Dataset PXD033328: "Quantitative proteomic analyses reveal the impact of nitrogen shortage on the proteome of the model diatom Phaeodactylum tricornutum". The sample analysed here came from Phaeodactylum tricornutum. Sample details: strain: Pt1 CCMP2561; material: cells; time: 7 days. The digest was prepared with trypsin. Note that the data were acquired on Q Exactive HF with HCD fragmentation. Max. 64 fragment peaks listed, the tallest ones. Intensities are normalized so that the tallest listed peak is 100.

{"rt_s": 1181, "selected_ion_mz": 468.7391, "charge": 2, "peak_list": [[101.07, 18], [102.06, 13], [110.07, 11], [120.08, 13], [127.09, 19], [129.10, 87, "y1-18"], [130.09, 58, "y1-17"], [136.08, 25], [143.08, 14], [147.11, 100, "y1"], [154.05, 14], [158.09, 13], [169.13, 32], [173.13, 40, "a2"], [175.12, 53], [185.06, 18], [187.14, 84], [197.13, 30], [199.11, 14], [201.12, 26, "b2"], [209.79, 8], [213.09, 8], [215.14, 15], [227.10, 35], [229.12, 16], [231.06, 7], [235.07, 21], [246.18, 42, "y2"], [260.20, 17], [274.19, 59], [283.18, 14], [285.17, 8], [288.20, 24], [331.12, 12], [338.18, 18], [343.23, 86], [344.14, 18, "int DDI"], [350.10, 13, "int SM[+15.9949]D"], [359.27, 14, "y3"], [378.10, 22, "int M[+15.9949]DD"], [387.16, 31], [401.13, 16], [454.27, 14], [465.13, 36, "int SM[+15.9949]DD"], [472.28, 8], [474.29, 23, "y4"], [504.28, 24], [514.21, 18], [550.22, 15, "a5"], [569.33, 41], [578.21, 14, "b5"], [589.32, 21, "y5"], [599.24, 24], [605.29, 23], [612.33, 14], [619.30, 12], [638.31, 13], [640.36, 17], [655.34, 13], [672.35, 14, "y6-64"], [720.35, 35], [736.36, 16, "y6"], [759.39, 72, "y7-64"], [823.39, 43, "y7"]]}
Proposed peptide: ISM[+15.9949]DDIVK
Confidence: very strong
Not ruled out: nothing close
Molecular formula: C39H69N9O15S
Error: +0.3 ppm
Explained intensity: 40%
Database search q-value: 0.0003
Source protein: Phosphoenolpyruvate/phosphate translocator (Tpt1, Q84XB7)
Residues: 143-150